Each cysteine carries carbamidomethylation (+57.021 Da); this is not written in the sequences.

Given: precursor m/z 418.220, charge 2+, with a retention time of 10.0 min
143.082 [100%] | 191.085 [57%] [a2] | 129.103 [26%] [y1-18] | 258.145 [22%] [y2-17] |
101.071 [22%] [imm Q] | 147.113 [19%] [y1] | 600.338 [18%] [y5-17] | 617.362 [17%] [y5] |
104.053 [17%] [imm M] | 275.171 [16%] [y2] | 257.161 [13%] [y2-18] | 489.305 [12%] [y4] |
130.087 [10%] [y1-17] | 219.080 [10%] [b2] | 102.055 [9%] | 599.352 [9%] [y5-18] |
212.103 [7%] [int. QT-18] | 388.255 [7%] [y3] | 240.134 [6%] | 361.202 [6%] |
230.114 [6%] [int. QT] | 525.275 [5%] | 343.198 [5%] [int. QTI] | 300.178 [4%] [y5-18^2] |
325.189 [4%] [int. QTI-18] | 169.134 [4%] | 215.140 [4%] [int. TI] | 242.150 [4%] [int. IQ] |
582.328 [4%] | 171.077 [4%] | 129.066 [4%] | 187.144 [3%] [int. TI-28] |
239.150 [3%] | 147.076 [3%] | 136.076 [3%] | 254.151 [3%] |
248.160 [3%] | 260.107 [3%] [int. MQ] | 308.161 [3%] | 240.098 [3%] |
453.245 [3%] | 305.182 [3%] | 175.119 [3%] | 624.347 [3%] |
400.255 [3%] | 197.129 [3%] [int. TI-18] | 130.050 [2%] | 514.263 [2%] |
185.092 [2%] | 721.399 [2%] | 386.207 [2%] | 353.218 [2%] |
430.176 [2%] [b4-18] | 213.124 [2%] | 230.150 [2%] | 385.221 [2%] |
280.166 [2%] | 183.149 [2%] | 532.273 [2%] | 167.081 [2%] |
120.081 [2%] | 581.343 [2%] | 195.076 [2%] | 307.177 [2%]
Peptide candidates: {"SMQTIQK": "99%"}
Formula: C34H62N10O12S
Theoretical neutral mass: 834.4269 Da
Intensity explained: 60%
Backbone bonds with an ion: 5 of 6
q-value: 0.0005
Organism: Homo sapiens
Measured neutral mass: 834.425 Da
Order not shown by the fragments: S1-M2

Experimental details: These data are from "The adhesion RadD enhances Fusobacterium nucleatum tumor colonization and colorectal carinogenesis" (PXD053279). The origin of the sample is Homo sapiens. Sample conditions: strain: HCT116 (prey membrane proteins); material: streptavidin pull-down eluate; genotype: radD deletion F. nucleatum bait; treatment: bait: biotinylated F. nucleatum membrane proteins. The proteins had been digested by trypsin. The spectra come from Q Exactive HF, and fragmentation was by HCD.